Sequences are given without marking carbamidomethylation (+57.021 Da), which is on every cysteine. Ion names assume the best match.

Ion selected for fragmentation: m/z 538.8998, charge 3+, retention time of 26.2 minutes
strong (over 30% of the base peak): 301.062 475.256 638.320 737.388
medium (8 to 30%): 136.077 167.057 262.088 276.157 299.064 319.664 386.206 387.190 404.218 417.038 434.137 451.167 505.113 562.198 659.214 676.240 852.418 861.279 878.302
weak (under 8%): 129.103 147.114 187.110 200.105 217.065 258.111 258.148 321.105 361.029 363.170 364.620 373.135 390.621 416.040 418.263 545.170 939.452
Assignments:
- y_1-H2O, 129.103
- imm Y, 136.077
- y_1, 147.114
- int(AQ), 200.105
- int(QE), 258.111
- y_2-H2O, 258.148
- b_2, 262.088
- y_2, 276.157
- y_5²⁺, 319.664
- int(YAQ), 363.170
- y_3-H2O, 386.206
- y_3-NH3, 387.190
- y_3, 404.218
- b_4, 434.137
- y_4, 475.256
- b_5-NH3, 545.170
- b_5, 562.198
- y_5, 638.320
- b_6-NH3, 659.214
- b_6, 676.240
- y_6, 737.388
- y_7, 852.418
- b_8-NH3, 861.279
- b_8, 878.302
- y_8, 939.452
Top hit: M[+15.9949]NGDQNSDVYAQEK
Probability: 99%
Runners-up: -
Modifications: oxidation on M1 | Calculated monoisotopic mass: 1613.6628 Da | Mass error: +9.2 ppm | Share of listed intensity explained: 74% | Backbone bonds with an ion: 11 of 13 | Source protein: Farnesyl pyrophosphate synthase (FDPS, P14324) | Location: 67-80 | Organism: Homo sapiens | Observed mass: 1613.678 Da | Order not fixed by the main ion series: M1-N2, G3-D4

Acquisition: In terms of species, the sample is from Homo sapiens. Proteolysis was carried out with trypsin. For these spectra the fragmentation method was HCD.